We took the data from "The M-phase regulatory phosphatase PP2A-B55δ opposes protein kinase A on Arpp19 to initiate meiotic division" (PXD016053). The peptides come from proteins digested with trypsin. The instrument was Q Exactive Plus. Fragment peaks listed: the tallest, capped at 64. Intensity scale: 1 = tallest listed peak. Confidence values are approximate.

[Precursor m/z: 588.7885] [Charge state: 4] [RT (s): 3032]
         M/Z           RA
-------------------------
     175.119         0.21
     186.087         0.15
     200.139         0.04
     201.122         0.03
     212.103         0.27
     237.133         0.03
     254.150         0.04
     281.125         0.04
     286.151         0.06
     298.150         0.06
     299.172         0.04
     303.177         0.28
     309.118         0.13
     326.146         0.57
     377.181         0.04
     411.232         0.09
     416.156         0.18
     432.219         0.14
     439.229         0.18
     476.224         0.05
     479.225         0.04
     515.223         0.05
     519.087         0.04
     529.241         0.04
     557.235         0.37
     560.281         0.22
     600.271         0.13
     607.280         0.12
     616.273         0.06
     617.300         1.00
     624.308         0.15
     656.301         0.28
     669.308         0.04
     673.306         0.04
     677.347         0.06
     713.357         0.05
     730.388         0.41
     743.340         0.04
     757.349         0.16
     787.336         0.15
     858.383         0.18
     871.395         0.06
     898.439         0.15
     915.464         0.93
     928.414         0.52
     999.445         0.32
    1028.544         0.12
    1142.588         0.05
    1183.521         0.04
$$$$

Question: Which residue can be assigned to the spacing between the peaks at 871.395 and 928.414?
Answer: Gap: 57.019 | Match: glycine (G) | Residue mass: 57.021

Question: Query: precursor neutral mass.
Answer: Neutral mass: 2351.125 Da; formula: (m/z − 1.00728) × 4.

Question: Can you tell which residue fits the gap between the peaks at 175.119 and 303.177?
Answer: The distance between the peaks is 128.058, which fits the residue mass of glutamine (Q), 128.059.

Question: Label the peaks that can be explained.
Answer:
y1	175.12
y2	303.18
y3	432.22
y4	560.28
y5	617.30
y6	730.39
y8	915.46
y9	1028.54
y10	1142.59
y12 2+	677.35
b4	557.24
b5	656.30
b6	757.35
b8	871.40
b9	928.41
b10	999.45
y2-NH3	286.15
y5-NH3	600.27
y6-NH3	713.36
a4	529.24
internal-GQ	186.09
internal-VT	201.12
internal-PN	212.10
internal-HV	237.13
internal-IGQ	299.17
internal-PNN	326.15
internal-DYH	416.16
internal-PNNI	439.23
internal-DYHV	515.22
internal-PNNIGQ	624.31

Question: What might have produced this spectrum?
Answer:
1. [Acetyl]-VDYHVTGGGAPNNIGQLGQEQR	secure

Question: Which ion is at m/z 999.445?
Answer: The peak at m/z 999.445 comes from b10, that is, the first 10 residues (VDYHVTGGGA), charge 1+.

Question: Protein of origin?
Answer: Actinin alpha 4 S homeolog isoform X2 (actn4.S, A0A8J1LN98), residues 2 to 23 (other genes whose proteins hold it: 1).

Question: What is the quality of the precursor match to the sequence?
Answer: Theoretical m/z 588.7886; mass error -0.2 ppm.